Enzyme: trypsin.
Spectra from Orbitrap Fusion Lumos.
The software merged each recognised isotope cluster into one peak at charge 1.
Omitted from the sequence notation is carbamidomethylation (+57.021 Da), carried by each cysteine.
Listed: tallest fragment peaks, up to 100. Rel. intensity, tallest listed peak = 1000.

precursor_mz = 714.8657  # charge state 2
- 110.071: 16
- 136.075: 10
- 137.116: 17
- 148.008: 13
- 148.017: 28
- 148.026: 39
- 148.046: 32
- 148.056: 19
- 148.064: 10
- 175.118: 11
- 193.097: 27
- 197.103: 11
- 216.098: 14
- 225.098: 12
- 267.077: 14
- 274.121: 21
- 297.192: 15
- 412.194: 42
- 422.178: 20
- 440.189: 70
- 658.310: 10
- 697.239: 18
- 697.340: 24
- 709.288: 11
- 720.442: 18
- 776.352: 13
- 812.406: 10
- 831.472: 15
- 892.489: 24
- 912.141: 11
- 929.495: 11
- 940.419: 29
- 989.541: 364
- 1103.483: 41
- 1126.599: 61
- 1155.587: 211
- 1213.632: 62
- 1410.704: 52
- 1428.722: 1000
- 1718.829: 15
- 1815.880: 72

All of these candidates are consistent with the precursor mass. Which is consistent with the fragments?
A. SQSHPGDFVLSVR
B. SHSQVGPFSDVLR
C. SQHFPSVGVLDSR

A, sequence SQSHPGDFVLSVR.

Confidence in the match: firm
Ions assigned: 110.07 (immonium H); 175.12 (y1); 216.10 (b2); 412.19 (a4); 422.18 (b4-H2O); 440.19 (b4); 709.29 (b7); 720.44 (y6); 892.49 (y8); 989.54 (y9); 1126.60 (y10); 1213.63 (y11); 1428.72 (p)